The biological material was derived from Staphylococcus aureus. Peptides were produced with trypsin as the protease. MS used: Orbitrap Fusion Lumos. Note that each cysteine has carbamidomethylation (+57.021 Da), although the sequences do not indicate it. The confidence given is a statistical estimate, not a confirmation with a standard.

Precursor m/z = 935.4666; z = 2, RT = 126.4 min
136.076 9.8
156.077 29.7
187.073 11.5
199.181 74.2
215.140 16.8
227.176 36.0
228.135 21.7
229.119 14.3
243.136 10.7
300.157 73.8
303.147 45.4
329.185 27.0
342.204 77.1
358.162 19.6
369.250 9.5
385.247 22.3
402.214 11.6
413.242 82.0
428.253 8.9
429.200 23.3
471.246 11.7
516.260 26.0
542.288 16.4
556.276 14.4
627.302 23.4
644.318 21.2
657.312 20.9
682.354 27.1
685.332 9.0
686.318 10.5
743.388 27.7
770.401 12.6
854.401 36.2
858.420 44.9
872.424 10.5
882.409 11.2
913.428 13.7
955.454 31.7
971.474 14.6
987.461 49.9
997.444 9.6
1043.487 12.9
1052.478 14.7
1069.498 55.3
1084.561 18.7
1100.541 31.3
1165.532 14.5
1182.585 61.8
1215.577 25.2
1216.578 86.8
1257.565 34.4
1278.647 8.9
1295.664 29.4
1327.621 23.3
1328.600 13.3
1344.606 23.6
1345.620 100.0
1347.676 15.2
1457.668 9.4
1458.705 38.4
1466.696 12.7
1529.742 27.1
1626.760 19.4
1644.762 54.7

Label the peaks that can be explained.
{"156.077": "y1 +H", "303.147": "y2 +F", "402.214": "y3 +V", "516.260": "y4 +N", "644.318": "y5 +Q", "743.388": "y6 +V", "858.420": "y7 +D", "987.461": "y8 +E", "1100.541": "y9 +L", "1215.577": "y10 +D", "1344.606": "y11 +E", "227.176": "b2 +LI", "342.204": "b3 +D", "413.242": "b4 +A", "770.401": "b7 +LED", "1626.760": "y14-NH3", "199.181": "a2", "385.247": "a4", "300.157": "IDA internal", "358.162": "LED internal", "429.200": "DALE internal", "471.246": "LEDL internal"}

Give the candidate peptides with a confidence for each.
LIDALEDLEDVQNVFH, probability 99%

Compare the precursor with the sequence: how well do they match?
The calculated value is m/z 935.4651, and the resulting error is +1.6 ppm.

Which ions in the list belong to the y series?
y1, y2, y3, y4, y5, y6, y7, y8, y9, y10 and y11.